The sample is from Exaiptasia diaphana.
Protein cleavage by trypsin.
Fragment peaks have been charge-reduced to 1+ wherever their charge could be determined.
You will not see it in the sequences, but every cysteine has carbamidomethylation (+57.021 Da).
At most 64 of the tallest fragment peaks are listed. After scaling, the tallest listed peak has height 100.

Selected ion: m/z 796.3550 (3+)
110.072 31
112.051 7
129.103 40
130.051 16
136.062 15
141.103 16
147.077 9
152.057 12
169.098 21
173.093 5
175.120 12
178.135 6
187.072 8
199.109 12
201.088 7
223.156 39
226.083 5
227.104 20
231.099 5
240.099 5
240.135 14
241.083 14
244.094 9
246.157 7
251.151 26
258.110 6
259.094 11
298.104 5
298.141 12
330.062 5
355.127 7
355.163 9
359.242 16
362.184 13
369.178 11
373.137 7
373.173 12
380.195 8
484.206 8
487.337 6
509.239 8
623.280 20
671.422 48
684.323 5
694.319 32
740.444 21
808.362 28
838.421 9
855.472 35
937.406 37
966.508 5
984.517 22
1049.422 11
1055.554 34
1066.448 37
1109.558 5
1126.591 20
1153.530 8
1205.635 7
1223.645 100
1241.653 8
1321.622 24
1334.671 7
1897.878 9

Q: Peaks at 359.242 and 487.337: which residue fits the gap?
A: The gap amounts to 128.095; the matching residue is lysine (K) at residue mass 128.095.

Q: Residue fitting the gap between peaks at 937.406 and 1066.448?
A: The step is 129.042; glutamate (E) has residue mass 129.043 and matches it.

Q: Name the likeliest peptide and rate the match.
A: {"HIEENANEEPAAEDS(+79.97)PSKLAR": "99%"}

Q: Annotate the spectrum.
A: 1223.645 y12-H3PO4, 671.422 y6, 223.156 a2, 937.406 b8, 1066.448 b9, 855.472 y8-H3PO4, 1055.554 y10-H3PO4, 694.319 b6, 110.072 H immonium, 808.362 b7, 251.151 b2, 1321.622 y12, 984.517 y9-H3PO4, 740.444 y7-H3PO4, 169.098 int. PA, 227.104 int. EP, 1126.591 y11-H3PO4, 623.280 b5, 141.103 int. PA-CO, 359.242 y3, 241.083 int. EE-H2O, 240.135 int. PAA, 362.184 b3-H2O, 199.109 int. EP-CO, 175.120 y1, 298.141 int. EPA, 369.178 int. EPAA, 259.094 int. EE, 1049.422 b9-NH3, 244.094 int. EN, 838.421 y7, 509.239 b4, 484.206 int. PAAED, 380.195 b3, 1153.530 y10, 355.127 int. EEN-H2O, 246.157 y2, 201.088 int. AE, 373.137 int. EEN, 487.337 y4, 226.083 int. EN-H2O, 173.093 int. AE-CO, 231.099 int. EE-CO

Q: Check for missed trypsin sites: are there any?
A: Missed cleavages: 1; C-terminal to K18.

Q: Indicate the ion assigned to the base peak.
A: m/z 1223.645 represents y12-H3PO4, namely the last 12 residues (PAAEDSPSKLAR), charge 1+ after loss of phosphoric acid.